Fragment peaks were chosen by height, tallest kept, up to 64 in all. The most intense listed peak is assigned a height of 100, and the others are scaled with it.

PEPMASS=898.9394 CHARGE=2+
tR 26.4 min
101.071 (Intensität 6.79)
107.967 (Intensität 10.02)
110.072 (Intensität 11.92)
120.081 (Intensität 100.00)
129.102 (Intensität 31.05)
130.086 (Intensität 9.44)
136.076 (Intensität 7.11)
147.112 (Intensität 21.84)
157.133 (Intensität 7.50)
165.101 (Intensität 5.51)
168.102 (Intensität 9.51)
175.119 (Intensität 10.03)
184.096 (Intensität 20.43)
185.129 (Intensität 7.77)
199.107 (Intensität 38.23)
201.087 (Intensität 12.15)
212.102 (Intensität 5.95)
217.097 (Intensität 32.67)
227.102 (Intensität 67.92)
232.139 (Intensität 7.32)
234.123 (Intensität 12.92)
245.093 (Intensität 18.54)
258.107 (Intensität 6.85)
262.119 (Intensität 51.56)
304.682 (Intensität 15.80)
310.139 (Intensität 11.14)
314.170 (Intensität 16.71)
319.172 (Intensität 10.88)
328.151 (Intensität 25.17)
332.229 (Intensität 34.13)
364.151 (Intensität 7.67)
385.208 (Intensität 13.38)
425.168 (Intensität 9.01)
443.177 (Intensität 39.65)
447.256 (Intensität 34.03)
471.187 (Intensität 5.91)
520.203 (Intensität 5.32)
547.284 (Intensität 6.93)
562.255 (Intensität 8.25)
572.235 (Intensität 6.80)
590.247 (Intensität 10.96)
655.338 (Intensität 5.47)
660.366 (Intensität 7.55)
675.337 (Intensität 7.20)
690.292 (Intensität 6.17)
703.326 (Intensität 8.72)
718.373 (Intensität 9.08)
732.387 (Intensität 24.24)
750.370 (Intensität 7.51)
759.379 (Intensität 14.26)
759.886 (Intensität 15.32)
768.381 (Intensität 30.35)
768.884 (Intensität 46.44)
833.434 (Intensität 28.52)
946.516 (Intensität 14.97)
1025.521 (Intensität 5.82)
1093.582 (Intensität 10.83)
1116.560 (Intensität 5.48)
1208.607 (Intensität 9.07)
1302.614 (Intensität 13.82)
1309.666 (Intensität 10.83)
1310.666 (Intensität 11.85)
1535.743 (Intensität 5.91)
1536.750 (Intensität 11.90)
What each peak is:
  147.112 y1+
  332.229 y3+
  447.256 y4+
  732.387 y6+
  833.434 y7+
  946.516 y8+
  1093.582 y9+
  1208.607 y10+
  1309.666 y11+
  655.338 y11++
  1535.743 y13+
  768.381 y13++
  262.119 b2+
  129.102 y1-H2O+
  130.086 y1-NH3+
  759.379 y13-H2O++
  245.093 b2-NH3+
  471.187 b4-NH3+
  572.235 b5-NH3+
  234.123 a2+
  199.107 int PE-CO
  212.102 int NP
  227.102 int PE
  310.139 int PET-H2O
  328.151 int PET
  364.151 int TDF
  443.177 int PETD
  590.247 int PETDF
  703.326 int PETDFL
  120.081 imm(F)
  759.886 y13-H2O++ 13C
  768.884 y13++ 13C
  1310.666 y11+ 13C
Likeliest peptide: FNPETDFLTGK(+100.02)DGKK, probability 99%
Chemical formula: C80H121N19O28 | Calculated mass: 1795.8628 Da | Source protein: Aconitate hydratase, mitochondrial (Aco2, Q99KI0) | Organism: Mus musculus | Precursor neutral mass: 1795.864 Da | Residues whose order the peaks leave open: F1-N2, P3-E4, G10-K11, G13-K14

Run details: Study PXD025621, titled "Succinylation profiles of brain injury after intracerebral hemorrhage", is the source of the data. Species sampled: Mus musculus. Conditions of this sample: strain: C57BL/6; material: brain tissue; treatment: sham (saline injection); time: 3 days after surgery; extract: succinyllysine-enriched peptides. Protein digestion was performed with trypsin. Tandem mass spectra were obtained on Q Exactive HF by means of HCD fragmentation.